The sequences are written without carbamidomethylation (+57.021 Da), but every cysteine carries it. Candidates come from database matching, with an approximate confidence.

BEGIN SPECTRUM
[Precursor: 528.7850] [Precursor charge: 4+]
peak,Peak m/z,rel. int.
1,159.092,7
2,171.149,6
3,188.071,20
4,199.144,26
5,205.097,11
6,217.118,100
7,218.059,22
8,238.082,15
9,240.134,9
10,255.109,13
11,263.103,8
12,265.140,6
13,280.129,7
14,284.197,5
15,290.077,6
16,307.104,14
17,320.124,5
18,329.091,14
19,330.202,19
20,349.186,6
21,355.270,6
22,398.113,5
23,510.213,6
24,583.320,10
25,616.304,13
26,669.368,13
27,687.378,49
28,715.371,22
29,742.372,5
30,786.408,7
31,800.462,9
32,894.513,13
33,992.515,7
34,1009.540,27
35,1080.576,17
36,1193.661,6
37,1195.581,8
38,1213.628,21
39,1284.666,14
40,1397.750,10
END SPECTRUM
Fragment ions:
ion	m/z
a6	687.378
b6	715.371
y10	1213.628
y11	1284.666
b5	616.304
y1	205.097
y12	1397.750
immonium W	159.092
b6-18^2	349.186
b4^2	265.140
y2	320.124
Possible identities: {"RKEDSVIAPIRAKEQADW": 0.90}
Mods: none
Monoisotopic mass: 2111.1124 Da
Share of listed intensity explained: 28%
Cleavages seen: 7 of 17
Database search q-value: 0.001
Protein: Cytochrome c oxidase subunit 4 (cox-4, Q9U329)
Protein positions: 60-77
Precursor neutral mass: 2111.111 Da
Order taken from the database: R1-D4, P9-A16

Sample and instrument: This sample is of Caenorhabditis elegans origin. The sample: strain: syp-4::ha(ie29); gfp::cosa-1(meIs8); genotype: HA-tagged SYP-4, GFP-tagged COSA-1; material: meiotic nuclei from germline; time: young adult (48 hours after L1); medium: peptone-enriched nematode growth medium with E. coli OP50; treatment: bait: anti-HA antibody (SYP-4::HA); extract: anti-HA immunoprecipitation, in-gel digestion. The proteins had been digested by chymotrypsin.